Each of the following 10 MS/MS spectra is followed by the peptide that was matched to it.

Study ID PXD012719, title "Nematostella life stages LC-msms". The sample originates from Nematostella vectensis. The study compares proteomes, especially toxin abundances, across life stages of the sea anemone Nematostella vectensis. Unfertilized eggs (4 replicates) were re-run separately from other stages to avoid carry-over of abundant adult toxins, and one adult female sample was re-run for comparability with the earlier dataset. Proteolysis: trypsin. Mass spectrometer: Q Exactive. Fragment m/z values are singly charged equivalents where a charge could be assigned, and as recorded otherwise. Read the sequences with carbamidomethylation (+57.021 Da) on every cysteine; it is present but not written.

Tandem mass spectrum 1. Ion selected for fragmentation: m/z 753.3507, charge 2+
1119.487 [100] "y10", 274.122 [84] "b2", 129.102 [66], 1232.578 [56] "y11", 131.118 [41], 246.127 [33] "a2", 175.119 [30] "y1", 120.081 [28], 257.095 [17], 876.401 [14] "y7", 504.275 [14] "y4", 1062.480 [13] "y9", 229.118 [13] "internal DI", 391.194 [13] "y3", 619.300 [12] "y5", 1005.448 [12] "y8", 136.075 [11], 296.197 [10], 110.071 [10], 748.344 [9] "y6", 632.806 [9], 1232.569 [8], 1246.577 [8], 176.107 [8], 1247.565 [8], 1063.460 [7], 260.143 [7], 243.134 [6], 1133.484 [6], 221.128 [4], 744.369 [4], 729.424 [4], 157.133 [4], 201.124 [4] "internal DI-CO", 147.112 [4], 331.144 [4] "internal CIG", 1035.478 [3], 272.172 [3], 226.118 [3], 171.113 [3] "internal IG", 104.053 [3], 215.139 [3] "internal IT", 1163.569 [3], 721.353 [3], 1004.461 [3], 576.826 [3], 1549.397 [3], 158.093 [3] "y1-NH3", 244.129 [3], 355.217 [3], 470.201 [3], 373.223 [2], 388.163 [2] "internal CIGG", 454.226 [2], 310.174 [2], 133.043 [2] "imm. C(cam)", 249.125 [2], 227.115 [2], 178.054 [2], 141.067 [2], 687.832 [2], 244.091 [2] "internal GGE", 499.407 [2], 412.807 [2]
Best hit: LCIGGEQEDITDR, 99%
Chemical formula: C60H100N18O25S
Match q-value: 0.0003

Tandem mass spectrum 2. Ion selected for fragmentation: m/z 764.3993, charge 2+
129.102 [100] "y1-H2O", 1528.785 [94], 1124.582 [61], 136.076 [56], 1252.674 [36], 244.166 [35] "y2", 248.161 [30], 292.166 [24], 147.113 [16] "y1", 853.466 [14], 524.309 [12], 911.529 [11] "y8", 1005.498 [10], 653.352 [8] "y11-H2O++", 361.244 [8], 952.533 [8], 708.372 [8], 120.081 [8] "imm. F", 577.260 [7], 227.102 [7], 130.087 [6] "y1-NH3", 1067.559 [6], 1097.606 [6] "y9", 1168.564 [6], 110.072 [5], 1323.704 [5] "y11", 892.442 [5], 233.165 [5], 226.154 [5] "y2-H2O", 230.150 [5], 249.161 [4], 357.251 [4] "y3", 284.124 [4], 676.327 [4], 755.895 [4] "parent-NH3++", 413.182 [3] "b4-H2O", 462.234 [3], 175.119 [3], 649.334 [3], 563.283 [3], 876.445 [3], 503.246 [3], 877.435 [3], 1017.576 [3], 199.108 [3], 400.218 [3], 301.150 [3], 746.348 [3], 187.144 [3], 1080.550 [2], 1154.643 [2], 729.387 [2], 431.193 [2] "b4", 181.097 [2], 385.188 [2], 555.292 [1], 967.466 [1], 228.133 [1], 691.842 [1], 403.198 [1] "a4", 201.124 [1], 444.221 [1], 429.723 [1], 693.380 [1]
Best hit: FGPEWAQQQVIPK, 99%
Chemical formula: C72H106N18O19
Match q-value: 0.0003

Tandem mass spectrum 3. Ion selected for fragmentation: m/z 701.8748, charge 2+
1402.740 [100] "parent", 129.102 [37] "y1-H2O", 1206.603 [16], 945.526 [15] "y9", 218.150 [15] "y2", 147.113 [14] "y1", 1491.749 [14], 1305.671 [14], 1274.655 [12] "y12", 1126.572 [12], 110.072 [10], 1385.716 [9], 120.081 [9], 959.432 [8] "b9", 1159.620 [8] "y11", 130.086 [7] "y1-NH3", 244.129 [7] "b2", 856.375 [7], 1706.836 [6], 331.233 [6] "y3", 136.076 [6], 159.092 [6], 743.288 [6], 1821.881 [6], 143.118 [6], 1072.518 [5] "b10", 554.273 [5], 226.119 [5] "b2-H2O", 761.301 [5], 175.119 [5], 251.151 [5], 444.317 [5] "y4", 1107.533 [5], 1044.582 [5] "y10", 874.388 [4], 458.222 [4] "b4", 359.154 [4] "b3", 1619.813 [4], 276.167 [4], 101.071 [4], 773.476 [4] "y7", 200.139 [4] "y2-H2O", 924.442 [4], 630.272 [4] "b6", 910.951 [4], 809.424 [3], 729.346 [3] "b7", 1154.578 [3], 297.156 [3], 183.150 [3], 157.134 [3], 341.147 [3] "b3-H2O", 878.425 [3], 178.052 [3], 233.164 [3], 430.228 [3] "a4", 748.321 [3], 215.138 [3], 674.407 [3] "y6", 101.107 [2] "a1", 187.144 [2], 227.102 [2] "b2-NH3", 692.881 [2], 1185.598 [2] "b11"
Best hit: KDDVGDVTELLAK, 99%
Chemical formula: C60H103N15O23
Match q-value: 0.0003

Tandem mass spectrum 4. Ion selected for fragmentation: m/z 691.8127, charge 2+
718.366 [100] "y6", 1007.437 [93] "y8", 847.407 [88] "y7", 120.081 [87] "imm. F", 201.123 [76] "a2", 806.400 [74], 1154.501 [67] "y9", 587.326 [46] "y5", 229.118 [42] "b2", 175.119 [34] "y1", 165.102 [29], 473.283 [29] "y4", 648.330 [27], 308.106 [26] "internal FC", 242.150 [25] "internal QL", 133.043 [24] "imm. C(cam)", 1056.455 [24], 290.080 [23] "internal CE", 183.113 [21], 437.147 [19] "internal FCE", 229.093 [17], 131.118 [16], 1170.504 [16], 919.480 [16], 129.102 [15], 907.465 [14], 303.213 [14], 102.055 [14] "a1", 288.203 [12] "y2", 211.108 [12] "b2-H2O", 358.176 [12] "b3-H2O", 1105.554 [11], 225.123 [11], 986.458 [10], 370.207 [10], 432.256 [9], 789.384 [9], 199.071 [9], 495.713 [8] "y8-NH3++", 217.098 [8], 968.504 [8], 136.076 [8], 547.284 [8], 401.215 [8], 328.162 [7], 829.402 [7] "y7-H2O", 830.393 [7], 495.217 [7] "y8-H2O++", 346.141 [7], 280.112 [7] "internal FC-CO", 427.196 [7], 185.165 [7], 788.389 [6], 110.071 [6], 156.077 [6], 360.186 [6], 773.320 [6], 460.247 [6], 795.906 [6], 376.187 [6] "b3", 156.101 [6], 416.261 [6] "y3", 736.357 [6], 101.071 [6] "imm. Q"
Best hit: EVFCEMNGQLR, 99%
Chemical formula: C57H91N17O19S2
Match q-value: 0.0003

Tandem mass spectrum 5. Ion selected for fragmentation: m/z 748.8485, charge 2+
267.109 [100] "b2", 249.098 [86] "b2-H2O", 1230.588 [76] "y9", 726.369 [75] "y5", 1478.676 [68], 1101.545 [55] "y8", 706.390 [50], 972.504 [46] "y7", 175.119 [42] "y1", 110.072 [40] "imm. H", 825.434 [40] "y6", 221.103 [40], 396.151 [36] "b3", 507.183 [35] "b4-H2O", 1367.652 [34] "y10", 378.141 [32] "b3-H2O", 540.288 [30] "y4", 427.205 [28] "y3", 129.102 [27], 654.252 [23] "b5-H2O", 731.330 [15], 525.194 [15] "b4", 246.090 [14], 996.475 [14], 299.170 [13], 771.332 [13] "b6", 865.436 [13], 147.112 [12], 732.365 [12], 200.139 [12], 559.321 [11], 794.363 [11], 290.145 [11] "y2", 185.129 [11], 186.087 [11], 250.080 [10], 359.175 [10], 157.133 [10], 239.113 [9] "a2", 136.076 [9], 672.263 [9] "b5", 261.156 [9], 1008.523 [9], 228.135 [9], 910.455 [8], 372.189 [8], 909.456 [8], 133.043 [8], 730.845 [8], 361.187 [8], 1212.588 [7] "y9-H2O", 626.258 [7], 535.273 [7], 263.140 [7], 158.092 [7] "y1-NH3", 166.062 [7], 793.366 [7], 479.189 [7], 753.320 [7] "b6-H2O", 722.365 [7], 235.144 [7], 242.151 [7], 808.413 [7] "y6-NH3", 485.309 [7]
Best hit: EHEEFVWLHDR, 99%
Chemical formula: C68H93N19O20
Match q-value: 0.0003

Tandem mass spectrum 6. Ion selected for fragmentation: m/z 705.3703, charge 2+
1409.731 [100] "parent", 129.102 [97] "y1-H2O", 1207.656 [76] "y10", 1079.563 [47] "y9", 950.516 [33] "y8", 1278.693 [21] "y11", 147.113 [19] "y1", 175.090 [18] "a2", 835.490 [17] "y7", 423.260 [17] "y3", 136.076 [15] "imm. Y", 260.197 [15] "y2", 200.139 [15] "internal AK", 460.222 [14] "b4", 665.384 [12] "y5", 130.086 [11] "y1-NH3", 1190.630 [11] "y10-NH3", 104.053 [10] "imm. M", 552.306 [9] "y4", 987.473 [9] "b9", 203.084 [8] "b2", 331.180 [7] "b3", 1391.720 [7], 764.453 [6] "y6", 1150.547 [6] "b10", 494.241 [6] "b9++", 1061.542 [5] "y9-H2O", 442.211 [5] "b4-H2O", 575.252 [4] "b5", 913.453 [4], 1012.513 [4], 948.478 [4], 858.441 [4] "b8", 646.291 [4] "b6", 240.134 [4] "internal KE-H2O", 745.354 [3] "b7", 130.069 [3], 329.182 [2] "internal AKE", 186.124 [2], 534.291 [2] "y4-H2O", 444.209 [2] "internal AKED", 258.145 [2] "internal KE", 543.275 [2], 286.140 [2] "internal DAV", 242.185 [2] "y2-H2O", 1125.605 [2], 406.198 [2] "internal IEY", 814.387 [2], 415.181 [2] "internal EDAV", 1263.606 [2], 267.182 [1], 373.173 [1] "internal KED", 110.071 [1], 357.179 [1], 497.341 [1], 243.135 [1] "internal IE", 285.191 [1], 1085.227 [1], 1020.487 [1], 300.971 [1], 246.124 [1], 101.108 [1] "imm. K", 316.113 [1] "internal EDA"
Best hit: MAKEDAVIEYLK, 99%
Chemical formula: C63H104N14O20S
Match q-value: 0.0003

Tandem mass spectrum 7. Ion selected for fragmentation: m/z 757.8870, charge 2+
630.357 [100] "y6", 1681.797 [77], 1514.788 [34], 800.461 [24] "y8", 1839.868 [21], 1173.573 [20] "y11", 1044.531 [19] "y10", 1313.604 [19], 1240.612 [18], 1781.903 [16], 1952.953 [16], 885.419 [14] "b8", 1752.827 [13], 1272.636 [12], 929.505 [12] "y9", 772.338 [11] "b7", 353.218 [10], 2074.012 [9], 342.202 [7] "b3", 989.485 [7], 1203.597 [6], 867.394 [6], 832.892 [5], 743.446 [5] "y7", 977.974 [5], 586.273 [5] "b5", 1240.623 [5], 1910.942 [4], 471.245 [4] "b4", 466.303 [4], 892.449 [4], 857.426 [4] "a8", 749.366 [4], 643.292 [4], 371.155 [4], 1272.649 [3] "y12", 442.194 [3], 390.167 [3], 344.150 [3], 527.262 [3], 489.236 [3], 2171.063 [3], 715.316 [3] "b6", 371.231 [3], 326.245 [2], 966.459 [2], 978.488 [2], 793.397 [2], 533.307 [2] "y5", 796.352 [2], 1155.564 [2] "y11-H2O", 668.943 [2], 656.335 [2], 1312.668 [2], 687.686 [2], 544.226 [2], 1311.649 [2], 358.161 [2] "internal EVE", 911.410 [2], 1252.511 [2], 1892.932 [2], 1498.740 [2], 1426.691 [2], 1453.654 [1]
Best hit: LEVEDEGIPSTAVR, 99%
Chemical formula: C64H107N17O25
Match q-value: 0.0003

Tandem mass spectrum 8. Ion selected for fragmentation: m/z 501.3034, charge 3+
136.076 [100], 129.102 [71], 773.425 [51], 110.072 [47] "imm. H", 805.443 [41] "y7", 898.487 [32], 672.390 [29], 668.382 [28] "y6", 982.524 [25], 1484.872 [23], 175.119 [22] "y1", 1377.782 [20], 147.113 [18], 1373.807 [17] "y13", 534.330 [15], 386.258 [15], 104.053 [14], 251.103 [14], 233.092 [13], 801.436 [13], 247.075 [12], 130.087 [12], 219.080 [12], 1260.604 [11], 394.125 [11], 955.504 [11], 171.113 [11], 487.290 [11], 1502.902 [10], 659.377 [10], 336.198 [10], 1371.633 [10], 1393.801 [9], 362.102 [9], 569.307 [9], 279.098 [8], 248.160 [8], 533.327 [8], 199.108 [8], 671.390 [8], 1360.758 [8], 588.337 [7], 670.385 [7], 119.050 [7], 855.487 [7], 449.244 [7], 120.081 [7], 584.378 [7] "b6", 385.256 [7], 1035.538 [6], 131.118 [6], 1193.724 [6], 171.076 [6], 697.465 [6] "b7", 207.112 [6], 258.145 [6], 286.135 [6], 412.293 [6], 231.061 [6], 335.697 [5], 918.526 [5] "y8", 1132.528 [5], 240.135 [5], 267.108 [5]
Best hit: KGSLVVIHGSVLHR, 90%
Chemical formula: C67H116N22O17
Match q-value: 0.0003

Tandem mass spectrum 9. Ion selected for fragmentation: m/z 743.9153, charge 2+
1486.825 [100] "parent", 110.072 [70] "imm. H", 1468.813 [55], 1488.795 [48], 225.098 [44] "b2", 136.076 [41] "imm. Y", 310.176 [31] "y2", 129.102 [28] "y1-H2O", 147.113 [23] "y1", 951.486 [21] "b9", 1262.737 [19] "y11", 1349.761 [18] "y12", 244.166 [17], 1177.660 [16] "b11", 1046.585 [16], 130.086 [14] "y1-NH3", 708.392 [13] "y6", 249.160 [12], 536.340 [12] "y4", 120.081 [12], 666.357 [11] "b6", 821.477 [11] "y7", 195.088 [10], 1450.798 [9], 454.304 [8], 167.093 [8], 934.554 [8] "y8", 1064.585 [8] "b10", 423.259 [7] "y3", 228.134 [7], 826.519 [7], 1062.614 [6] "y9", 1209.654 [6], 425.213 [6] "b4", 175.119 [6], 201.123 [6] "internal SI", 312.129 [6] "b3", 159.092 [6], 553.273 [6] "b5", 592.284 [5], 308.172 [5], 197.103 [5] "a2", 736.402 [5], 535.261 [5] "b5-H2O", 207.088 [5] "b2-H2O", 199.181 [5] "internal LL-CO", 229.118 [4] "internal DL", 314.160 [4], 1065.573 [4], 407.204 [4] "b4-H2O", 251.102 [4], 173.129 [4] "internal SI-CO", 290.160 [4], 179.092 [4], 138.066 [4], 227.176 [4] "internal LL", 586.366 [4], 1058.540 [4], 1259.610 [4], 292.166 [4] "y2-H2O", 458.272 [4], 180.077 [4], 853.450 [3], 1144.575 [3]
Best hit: HSSIQLLGDLLYK, 99%
Chemical formula: C68H111N17O20
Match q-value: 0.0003

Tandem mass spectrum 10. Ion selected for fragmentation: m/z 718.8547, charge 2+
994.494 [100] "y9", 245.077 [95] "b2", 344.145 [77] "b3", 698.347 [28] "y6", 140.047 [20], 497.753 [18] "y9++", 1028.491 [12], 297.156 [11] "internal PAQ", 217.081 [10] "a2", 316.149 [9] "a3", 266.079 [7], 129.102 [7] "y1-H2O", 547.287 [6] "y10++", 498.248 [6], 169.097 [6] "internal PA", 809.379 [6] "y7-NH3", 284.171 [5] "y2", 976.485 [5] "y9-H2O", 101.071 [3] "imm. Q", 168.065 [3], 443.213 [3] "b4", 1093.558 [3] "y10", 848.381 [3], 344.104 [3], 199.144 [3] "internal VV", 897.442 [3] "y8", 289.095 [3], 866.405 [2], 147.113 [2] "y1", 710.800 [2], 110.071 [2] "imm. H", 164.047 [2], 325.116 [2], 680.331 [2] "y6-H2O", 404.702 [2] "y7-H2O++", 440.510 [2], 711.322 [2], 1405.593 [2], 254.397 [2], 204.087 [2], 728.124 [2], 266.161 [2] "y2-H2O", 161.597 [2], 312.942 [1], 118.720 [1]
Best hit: DEVVPAQPTSEHK, 99%
Chemical formula: C61H97N17O23
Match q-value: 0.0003